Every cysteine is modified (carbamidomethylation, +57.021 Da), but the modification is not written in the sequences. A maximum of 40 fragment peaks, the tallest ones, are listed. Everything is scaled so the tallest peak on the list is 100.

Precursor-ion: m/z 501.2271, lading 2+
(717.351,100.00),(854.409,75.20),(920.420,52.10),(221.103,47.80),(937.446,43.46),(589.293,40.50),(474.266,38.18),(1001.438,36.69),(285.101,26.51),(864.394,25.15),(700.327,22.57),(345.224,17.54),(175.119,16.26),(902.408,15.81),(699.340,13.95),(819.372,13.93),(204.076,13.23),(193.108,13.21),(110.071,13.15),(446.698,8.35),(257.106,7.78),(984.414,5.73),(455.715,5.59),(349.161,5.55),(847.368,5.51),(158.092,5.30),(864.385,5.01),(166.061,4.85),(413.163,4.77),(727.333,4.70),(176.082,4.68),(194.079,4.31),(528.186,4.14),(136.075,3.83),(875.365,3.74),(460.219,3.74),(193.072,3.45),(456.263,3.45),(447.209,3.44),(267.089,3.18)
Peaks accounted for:
y1 +R 175.119
y3 +GL 345.224
y4 +E 474.266
y5 +D 589.293
y6 +Q 717.351
y7 +H 854.409
b2 +M[Oxidation]H 285.101
b3 +Q 413.163
b4 +D 528.186
y1-NH3 158.092
y6-H2O 699.340
y6-NH3 700.327
b2-CH4SO 221.103
b2-H2O 267.089
b3-CH4SO 349.161
a2 257.106
p 1001.438
imm H 110.071
Ranking:
1. M[Oxidation]HQDEGLR - near certain, 99%
Mods: oxidation on M1
Molecular formula: C39H64N14O15S
Monoisotopic mass: 1000.4396 Da
Matched intensity: 66%
Bonds covered: 6 of 7
Order taken from the database: G6-L7

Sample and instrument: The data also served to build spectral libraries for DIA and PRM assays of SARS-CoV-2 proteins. Proteins were proteolysed with trypsin. Note that the instrument was Orbitrap Fusion Lumos.